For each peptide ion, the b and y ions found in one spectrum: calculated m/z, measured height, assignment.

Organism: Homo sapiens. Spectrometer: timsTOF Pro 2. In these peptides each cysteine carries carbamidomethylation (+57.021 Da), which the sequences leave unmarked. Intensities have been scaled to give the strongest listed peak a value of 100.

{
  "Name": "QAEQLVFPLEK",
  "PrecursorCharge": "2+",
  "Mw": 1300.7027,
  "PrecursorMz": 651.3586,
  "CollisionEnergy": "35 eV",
  "mz_values": [276.16, 329.15, 486.29, 570.29, 633.36, 732.43, 816.43, 845.51, 973.57, 1026.56, 1102.61, 1173.65],
  "intensity_values": [72, 65, 38, 27, 92, 80, 100, 31, 29, 32, 71, 34],
  "ion": ["y2", "b3", "y4", "b5", "y5", "y6", "b7", "y7", "y8", "b9", "y9", "y10"]
}

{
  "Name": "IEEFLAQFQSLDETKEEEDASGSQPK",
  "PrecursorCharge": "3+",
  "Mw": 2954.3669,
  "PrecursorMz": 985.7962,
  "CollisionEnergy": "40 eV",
  "mz_values": [243.13, 372.18, 516.28, 519.24, 632.33, 703.37, 825.36, 831.42, 881.90, 925.42, 954.96, 989.45, 1062.98, 1127.01, 1162.53, 1193.58, 1219.07, 1357.13, 1421.65],
  "intensity_values": [100, 67, 45, 57, 15, 55, 12, 34, 87, 36, 68, 67, 64, 45, 54, 67, 97, 27, 39],
  "ion": ["b2", "b3", "y5", "b4", "b5", "b6", "y15++", "b7", "y16++", "y17++", "b16++", "y18++", "y19++", "y20++", "y21++", "b10", "y22++", "y24++", "y25++"]
}

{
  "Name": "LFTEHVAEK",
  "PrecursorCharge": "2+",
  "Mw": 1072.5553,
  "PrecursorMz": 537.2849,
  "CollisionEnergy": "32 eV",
  "mz_values": [261.16, 491.25, 583.32, 628.31, 712.36, 727.38, 813.41, 960.48],
  "intensity_values": [43, 45, 91, 57, 41, 47, 100, 22],
  "ion": ["b2", "b4", "y5", "b5", "y6", "b6", "y7", "y8"]
}

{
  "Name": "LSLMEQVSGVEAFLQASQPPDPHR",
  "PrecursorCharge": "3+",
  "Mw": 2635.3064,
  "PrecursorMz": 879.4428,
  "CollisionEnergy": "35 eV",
  "mz_values": [409.23, 445.25, 574.29, 623.32, 702.35, 718.36, 801.42, 846.42, 874.94, 888.45, 918.46, 933.45, 967.99, 1032.02, 1044.54, 1096.54, 1132.55, 1162.06, 1391.69],
  "intensity_values": [75, 42, 41, 44, 43, 82, 52, 9, 52, 25, 100, 27, 49, 32, 11, 50, 17, 28, 27],
  "ion": ["y3", "b4", "b5", "y11++", "b6", "y6", "b7", "y7", "y16++", "b8", "y17++", "y8", "y18++", "y19++", "b10", "y20++", "y10", "y21++", "b13"]
}